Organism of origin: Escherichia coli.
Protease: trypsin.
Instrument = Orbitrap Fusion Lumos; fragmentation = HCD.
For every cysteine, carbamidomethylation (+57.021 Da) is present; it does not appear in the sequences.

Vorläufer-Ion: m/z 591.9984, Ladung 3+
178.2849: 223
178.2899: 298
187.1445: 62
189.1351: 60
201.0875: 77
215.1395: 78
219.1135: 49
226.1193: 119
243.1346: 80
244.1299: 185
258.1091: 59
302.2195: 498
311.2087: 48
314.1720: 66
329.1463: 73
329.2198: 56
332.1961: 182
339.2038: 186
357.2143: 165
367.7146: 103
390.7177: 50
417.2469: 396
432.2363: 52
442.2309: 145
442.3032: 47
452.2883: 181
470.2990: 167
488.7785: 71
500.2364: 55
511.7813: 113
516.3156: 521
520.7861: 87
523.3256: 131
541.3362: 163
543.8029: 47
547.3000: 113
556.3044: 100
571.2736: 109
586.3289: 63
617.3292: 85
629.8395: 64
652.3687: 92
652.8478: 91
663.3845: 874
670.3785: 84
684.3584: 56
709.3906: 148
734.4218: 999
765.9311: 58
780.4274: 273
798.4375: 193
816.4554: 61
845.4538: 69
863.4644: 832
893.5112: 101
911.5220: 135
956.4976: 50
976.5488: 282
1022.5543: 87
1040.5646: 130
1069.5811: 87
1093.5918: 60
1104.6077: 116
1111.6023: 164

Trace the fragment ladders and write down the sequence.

Neutral mass 1772.973 Da (precursor m/z 591.9984, 3+).

y series | from C-terminus | start H2O + H+ (19.018):
y? 189.1351: +170.1173 = a gap consistent with A + V, or G + L/I
y? 302.2195: +113.0844 = L/I
y? 417.2469: +115.0274 = D
y? 516.3156: +99.0687 = V
y? 663.3845: +147.0689 = F
y? 734.4218: +71.0373 = A
y? 863.4644: +129.0426 = E
y? 976.5488: +113.0844 = L/I
y? 1104.6077: +128.0589 = Q
From the final y ion to the whole peptide (MH+): 669.37 = a gap of unknown composition

The b ions, taken from the N-terminus, build up from a proton (1.007):
b? 244.1299: +243.1226 = a gap consistent with D + K, or R + S
b? 357.2143: +113.0844 = L/I
b? 470.2990: +113.0847 = L/I
b? 541.3362: +71.0372 = A
b? 670.3785: +129.0423 = E
b? 798.4375: +128.0590 = Q
b? 911.5220: +113.0845 = L/I
b? 1040.5646: +129.0426 = E
b? 1111.6023: +71.0377 = A

Reading, N- to C-terminus: <gap 243.1226>LLAEQLEAFVDL<gap 170.1173> (unresolved stretches are given as masses). Mass does not tell L from I, so L stands for either.

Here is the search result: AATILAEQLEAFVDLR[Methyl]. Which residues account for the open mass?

The gap of 243.1226 is AAT, calculated 243.122.
The gap of 170.1173 is R[Methyl], calculated 170.117.
Whole peptide: calculated 1772.967 Da, measured 1772.973.

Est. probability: 0.85
What each peak is:
189.1351: y1
302.2195: y2
417.2469: y3
516.3156: y4
663.3845: y5
332.1961: y5++
734.4218: y6
367.7146: y6++
863.4644: y7
432.2363: y7++
976.5488: y8
488.7785: y8++
1104.6077: y9
617.3292: y10++
652.8478: y11++
709.3906: y12++
765.9311: y13++
816.4554: y14++
244.1299: b3
357.2143: b4
470.2990: b5
541.3362: b6
670.3785: b7
798.4375: b8
911.5220: b9
1040.5646: b10
1111.6023: b11
845.4538: y7-H2O
543.8029: y9-H2O++
226.1193: b3-H2O
339.2038: b4-H2O
452.2883: b5-H2O
523.3256: b6-H2O
652.3687: b7-H2O
780.4274: b8-H2O
893.5112: b9-H2O
1022.5543: b10-H2O
1093.5918: b11-H2O
329.2198: a4
442.3032: a5
187.1445: internal TI-CO
201.0875: internal AE
215.1395: internal TI
219.1135: internal AF
243.1346: internal LE
258.1091: internal EQ
314.1720: internal LAE
329.1463: internal AEQ
442.2309: internal LAEQ
500.2364: internal EQLE